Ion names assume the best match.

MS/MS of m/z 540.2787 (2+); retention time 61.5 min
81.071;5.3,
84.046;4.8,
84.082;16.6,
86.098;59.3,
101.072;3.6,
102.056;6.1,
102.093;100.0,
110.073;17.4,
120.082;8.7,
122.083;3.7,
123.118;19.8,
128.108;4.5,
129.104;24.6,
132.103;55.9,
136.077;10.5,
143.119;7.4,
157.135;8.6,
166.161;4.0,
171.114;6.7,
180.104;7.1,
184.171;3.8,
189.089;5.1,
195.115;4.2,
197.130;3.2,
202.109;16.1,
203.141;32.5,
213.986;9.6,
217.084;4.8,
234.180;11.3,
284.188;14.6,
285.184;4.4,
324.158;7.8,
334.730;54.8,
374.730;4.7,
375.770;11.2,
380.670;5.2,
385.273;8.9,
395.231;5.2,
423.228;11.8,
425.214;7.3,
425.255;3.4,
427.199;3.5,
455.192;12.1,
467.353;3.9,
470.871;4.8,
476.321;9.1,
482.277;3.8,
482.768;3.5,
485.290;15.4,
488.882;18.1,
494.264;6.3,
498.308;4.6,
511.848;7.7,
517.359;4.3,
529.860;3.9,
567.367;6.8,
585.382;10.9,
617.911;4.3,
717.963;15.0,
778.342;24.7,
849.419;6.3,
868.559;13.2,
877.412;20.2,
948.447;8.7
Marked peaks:
y1 132.103
y2 203.141
b2 217.084
b4 455.192
b7 778.342
b8 877.412
b9 948.447
b7-18^2 380.670
a2 189.089
a4 427.199
a8 849.419
PPE internal 324.158
PPEV internal 423.228
PPEVA internal 494.264
immonium E-18 84.046
immonium L/I 86.098
immonium E 102.056
immonium H 110.073
Proposed peptide: SETHPPEVAL
Confidence: very strong, 99%
Mods: none | Mass error: +12.4 ppm | Bonds covered: 5 of 9 | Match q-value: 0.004 | From protein: Developmental pluripotency-associated protein 4 (DPPA4, Q7L190) | Residues: 161-170 | Organism: Homo sapiens | Precursor neutral mass: 1078.543 Da | Order not shown by the fragments: S1-E2, T3-H4, P5-E7

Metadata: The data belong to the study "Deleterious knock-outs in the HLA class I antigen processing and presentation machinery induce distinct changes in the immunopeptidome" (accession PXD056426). The specimen is from Homo sapiens. Sample details: strain: HAP1; material: cultured cells; extract: HLA class I immunopeptides (W6/32 immunoprecipitation). The peptides went into the measurement without being digested by a protease. The instrument in this experiment was Q Exactive HF; ions were fragmented by HCD.